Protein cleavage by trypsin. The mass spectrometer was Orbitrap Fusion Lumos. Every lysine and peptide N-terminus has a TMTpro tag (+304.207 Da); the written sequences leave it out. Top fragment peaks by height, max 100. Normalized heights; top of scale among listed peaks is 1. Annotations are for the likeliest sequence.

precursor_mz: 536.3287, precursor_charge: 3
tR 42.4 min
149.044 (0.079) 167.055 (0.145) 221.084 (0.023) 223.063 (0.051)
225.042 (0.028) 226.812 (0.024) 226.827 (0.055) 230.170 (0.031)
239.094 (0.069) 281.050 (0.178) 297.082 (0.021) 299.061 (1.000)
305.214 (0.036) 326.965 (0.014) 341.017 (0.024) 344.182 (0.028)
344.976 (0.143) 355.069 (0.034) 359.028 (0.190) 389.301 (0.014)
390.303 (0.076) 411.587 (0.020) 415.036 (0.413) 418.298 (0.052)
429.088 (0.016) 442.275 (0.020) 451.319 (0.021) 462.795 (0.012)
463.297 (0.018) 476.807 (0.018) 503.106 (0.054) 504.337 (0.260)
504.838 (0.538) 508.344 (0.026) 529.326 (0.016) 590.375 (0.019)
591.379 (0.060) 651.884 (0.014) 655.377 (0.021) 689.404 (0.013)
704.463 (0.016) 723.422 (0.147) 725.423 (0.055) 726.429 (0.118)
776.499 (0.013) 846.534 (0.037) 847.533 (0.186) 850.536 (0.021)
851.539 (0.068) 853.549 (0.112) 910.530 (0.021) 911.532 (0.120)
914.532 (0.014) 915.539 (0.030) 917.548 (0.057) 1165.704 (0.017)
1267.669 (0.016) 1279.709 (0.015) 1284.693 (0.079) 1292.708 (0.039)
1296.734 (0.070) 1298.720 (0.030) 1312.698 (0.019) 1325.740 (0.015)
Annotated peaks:
- 305.214: intact tag
- 344.182: b3++
- 442.275: b1
- 1165.704: y7
Ranking:
- HMNIKVTR	0.85
- anything else	0.15
PTMs: only the fixed ones | Elemental formula: C58[13C]14H125N17[15N]4O17S | Mass error: +0.5 ppm | Explained intensity: 2% | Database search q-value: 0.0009